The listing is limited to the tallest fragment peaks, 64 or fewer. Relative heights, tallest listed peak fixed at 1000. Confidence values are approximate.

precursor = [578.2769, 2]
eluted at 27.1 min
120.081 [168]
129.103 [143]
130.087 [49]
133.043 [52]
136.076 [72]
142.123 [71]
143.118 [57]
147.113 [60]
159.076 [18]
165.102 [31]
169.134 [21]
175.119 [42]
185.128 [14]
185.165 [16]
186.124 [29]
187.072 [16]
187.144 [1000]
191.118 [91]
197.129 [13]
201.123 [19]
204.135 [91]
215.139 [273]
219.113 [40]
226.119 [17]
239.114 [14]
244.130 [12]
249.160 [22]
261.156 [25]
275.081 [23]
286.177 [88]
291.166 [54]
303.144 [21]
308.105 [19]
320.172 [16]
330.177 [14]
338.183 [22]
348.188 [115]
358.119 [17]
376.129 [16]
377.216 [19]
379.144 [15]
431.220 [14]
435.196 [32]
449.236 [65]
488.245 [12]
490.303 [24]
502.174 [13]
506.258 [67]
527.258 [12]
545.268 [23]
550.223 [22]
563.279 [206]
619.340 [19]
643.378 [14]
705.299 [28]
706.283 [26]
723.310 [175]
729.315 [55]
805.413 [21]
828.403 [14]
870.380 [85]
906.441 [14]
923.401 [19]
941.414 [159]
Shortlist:
1. TIAFC(+57.02)GGTGSGK [0.99]
Monoisotopic mass: 1154.5390 Da | Precursor error: +0.2 ppm | Share of listed intensity explained: 81% | Bonds covered: 10 of 11 | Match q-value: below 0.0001 | Protein: Type IV secretion system protein (pilX11, B1VJ56) | Residues: 165-176 | Neutral mass: 1154.539 Da
Labelled peaks:
120.081 [168] immonium F
129.103 [143] y1-H2O
130.087 [49] y1-NH3
133.043 [52] immonium C(cam)
136.076 [72] ?
142.123 [71] ?
143.118 [57] ?
147.113 [60] y1
159.076 [18] int(GT)
165.102 [31] ?
169.134 [21] ?
175.119 [42] ?
185.128 [14] int(IA)
185.165 [16] ?
186.124 [29] y2-H2O
187.072 [16] ?
187.144 [1000] a2
191.118 [91] int(AF-CO)
197.129 [13] b2-H2O
201.123 [19] ?
204.135 [91] y2
215.139 [273] b2
219.113 [40] int(AF)
226.119 [17] ?
239.114 [14] ?
244.130 [12] ?
249.160 [22] ?
261.156 [25] ?
275.081 [23] int(C(+57.02)GG)
286.177 [88] b3
291.166 [54] y3
303.144 [21] ?
308.105 [19] int(FC(+57.02))
320.172 [16] ?
330.177 [14] y4-H2O
338.183 [22] ?
348.188 [115] y4
358.119 [17] ?
376.129 [16] int(C(+57.02)GGT)
377.216 [19] ?
379.144 [15] int(AFC(+57.02))
431.220 [14] ?
435.196 [32] ?
449.236 [65] y5
488.245 [12] y6-H2O
490.303 [24] ?
502.174 [13] ?
506.258 [67] y6
527.258 [12] ?
545.268 [23] y7-H2O
550.223 [22] ?
563.279 [206] y7
619.340 [19] ?
643.378 [14] ?
705.299 [28] y8-H2O
706.283 [26] y8-NH3
723.310 [175] y8
729.315 [55] ?
805.413 [21] ?
828.403 [14] ?
870.380 [85] y9
906.441 [14] ?
923.401 [19] y10-H2O
941.414 [159] y10

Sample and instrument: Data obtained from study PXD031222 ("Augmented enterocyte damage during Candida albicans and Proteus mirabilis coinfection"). The study's record names Candida albicans and Proteus mirabilis HI4320. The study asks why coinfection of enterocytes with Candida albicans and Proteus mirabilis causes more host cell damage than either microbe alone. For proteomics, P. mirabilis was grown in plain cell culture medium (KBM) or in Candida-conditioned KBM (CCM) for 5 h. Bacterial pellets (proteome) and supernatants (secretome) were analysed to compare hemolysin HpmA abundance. The sample: strain: HI4320; medium: KBM cell culture medium; treatment: none (unconditioned medium); time: 5 h. The digesting enzyme was trypsin. MS used: Q Exactive HF.